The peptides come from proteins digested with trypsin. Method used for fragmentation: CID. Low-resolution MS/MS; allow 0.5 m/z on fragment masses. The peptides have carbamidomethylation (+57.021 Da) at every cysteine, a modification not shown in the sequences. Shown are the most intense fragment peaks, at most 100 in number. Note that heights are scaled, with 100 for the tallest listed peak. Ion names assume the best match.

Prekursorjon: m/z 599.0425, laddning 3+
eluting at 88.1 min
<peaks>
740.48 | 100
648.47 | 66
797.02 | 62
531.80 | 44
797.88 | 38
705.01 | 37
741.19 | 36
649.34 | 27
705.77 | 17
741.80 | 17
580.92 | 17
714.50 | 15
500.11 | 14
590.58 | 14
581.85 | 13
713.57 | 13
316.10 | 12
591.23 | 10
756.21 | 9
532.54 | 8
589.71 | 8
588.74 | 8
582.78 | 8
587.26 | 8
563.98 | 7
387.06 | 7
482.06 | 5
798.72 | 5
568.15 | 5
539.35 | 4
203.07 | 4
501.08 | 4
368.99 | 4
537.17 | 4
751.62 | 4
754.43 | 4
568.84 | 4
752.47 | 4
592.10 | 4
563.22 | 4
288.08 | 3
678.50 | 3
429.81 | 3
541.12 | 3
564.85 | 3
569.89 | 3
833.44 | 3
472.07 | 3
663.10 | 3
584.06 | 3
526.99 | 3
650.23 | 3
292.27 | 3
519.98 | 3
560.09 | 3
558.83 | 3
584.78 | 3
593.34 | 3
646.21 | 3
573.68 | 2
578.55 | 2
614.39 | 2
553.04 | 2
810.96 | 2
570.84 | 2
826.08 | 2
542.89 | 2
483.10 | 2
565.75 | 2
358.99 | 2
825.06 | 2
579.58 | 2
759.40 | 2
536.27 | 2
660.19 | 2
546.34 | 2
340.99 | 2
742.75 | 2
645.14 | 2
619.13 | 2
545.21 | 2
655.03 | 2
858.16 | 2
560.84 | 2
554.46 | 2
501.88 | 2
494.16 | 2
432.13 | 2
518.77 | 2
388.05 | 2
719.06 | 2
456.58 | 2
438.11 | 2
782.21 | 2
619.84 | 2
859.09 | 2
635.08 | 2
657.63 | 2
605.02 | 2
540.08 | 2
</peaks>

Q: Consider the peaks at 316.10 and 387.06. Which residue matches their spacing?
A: Between the peaks lies a gap of 70.96, matching alanine (A), for which the residue mass is 71.04.

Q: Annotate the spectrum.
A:
- y_12(2+), 705.01
- y_13(2+) +A, 740.48
- y_14(2+) +I, 797.02
- y_14(3+), 531.80
- b_2 +SD, 203.07
- b_3 +I, 316.10
- b_4 +A, 387.06
- b_5 +L, 500.11
- y_5 or y_11(2+), 648.47
- b_4 iso1, 388.05
- b_5 iso1, 501.08

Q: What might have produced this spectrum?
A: SDIALPVIKPLLQFLK (good)

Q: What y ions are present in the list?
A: y12, y13 and y14.

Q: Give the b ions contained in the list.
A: b2, b3, b4 and b5.

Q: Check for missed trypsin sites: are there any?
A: It has none.